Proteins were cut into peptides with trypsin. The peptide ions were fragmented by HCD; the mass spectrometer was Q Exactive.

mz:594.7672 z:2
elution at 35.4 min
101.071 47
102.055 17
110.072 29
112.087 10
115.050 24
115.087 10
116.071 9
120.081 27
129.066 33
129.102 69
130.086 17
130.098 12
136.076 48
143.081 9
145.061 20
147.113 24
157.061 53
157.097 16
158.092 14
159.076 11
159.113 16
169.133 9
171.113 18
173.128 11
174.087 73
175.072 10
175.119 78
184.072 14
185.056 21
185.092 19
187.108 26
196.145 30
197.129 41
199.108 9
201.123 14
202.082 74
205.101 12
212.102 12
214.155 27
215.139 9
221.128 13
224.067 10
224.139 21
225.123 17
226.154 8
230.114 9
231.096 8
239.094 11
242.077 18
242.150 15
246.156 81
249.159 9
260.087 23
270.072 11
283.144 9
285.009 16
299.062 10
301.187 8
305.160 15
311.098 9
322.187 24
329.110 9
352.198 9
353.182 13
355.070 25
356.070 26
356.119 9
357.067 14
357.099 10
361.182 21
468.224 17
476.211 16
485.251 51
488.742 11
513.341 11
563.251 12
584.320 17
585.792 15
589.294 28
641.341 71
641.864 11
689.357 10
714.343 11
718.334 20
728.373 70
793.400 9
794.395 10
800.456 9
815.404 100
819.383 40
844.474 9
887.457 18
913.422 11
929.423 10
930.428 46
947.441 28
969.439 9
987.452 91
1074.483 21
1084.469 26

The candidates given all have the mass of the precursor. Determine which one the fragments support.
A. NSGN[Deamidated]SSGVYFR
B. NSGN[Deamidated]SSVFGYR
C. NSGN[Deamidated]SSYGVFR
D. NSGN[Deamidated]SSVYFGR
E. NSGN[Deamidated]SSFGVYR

A fits best. Matched b and y ions stand at 11 for A, 8 for B, 9 for C, 8 for D and 8 for E.

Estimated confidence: 0.95
Peak labels: 112.087 imm(R-NH3); 120.081 imm(F); 129.102 internal-GV-CO; 136.076 imm(Y); 145.061 internal-SG; 157.061 internal-SS-H2O; 157.097 internal-GV; 158.092 y1-NH3; 174.087 a2; 175.072 internal-SS; 175.119 y1; 184.072 b2-H2O; 185.056 b2-NH3; 202.082 b2; 242.077 b3-NH3; 260.087 internal-SGN[Deamidated]; 305.160 y2-NH3; 322.187 y2; 356.119 b4-H2O; 468.224 y3-NH3; 485.251 y3; 584.320 y4; 641.341 y5; 728.373 y6; 815.404 y7; 930.428 y8; 969.439 y9-H2O; 987.452 y9; 1074.483 y10